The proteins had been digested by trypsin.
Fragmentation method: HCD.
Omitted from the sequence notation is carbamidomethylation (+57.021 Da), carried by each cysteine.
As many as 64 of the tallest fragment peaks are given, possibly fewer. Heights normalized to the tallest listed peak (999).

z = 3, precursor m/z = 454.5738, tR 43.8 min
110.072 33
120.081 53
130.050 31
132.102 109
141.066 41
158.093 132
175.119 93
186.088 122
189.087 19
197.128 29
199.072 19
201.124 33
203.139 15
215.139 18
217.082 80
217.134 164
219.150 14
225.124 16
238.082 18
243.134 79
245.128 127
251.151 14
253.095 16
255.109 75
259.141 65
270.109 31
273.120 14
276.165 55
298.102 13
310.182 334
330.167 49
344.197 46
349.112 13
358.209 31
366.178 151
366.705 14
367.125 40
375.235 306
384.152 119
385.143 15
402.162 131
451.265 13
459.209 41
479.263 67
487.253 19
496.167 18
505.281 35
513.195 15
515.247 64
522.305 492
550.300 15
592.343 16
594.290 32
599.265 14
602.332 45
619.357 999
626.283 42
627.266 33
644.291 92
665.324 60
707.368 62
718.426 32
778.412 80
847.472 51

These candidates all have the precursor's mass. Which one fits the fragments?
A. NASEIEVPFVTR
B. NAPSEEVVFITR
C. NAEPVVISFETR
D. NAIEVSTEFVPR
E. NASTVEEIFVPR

A, which is NASEIEVPFVTR. Per candidate, the matched b and y ions number 13 for A, 3 for B, 3 for C, 2 for D and 3 for E.

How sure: very strong, 99%
Identified fragments: 619.357 -> y5 | 522.305 -> y4 | 310.182 -> y5++ | 375.235 -> y3 | 217.134 -> int PF-CO | 158.093 -> a2 | 402.162 -> b4 | 245.128 -> int PF | 186.088 -> b2 | 384.152 -> b4-H2O | 175.119 -> y1 | 644.291 -> b6 | 217.082 -> int SE | 243.134 -> int EI | 255.109 -> b3-H2O | 259.141 -> y2-NH3 | 515.247 -> b5 | 276.165 -> y2 | 120.081 -> immonium F | 847.472 -> y7 | 330.167 -> int SEI | 344.197 -> int VPF | 602.332 -> y5-NH3 | 626.283 -> b6-H2O | 459.209 -> int SEIE | 505.281 -> y4-NH3 | 201.124 -> int VT | 627.266 -> b6-NH3 | 718.426 -> y6 | 358.209 -> y3-NH3 | 197.128 -> int VP | 199.072 -> int SE-H2O | 189.087 -> int SE-CO | 487.253 -> a5 | 215.139 -> int EI-CO | 225.124 -> int EI-H2O | 273.120 -> b3